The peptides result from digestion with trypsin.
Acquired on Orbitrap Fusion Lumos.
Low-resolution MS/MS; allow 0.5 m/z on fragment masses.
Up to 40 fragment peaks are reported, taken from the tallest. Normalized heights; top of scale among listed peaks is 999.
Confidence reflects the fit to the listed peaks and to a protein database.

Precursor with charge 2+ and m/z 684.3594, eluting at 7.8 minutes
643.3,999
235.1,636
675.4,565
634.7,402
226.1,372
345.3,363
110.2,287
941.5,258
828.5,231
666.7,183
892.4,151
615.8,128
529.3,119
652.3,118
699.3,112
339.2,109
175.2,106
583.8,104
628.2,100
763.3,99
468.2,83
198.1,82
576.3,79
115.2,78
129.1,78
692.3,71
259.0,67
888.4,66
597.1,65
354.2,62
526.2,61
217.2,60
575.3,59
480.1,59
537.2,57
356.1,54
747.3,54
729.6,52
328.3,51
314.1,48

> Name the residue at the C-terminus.
Arginine (R).

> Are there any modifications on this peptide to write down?
Yes, list oxidation on M9.

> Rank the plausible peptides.
HPQLEAVLM[Oxidation]GTR
Confidence: confident
Lower-ranked matches: none in contention

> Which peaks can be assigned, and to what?
175.2 -> y1, 217.2 -> b2-H2O, 235.1 -> b2, 259.0 -> y2-NH3, 345.3 -> b3-H2O, 480.1 -> y4, 575.3 -> y5-H2O, 576.3 -> y5-NH3, 615.8 -> y11²⁺, 675.4 -> parent-H2O²⁺, 692.3 -> y6, 747.3 -> a7, 763.3 -> y7, 888.4 -> b8, 892.4 -> y8

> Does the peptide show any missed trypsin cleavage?
None were missed.